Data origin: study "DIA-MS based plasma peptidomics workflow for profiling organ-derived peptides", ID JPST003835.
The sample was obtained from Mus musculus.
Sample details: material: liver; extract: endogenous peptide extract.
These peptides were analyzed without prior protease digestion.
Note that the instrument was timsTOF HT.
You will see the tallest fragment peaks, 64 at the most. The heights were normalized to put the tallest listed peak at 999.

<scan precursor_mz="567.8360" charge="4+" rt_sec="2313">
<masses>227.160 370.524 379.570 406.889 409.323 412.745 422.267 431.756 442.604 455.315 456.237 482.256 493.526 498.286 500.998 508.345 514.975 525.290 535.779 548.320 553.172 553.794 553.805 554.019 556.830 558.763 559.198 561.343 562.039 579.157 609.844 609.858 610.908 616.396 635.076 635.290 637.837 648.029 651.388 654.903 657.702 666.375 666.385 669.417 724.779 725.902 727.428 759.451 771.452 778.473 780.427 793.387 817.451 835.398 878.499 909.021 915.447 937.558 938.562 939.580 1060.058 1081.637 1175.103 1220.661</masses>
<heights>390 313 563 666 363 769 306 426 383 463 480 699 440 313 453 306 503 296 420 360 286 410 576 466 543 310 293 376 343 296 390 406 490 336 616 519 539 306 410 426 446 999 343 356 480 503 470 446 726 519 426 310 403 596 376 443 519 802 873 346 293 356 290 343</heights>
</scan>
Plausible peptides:
- KPLSSLTPLILAAKEAMKSNR: strong
Modified residues: none | Molecular formula: C100H178N28O29S | Matched intensity: 29% | Protein: Serine/threonine-protein kinase PAK 2 (Pak2, Q8CIN4) | Residues: 504-524 | Protein's organism: Mus musculus | Observed mass: 2267.315 Da | Order taken from the database: K1-S5, L11-A13, E15-R21
Matched peaks:
  406.889 y11(3+)
  412.745 b8(2+)
  482.256 y8(2+)
  498.286 int(PLSSL)
  508.345 int(PLILA)
  548.320 y15(3+)
  609.844 y11(2+)
  666.375 y12(2+)
  727.428 b7
  771.452 y14(2+)
  835.398 y7
  878.499 y16(2+)
  937.558 b9
  938.562 b18-NH3(2+)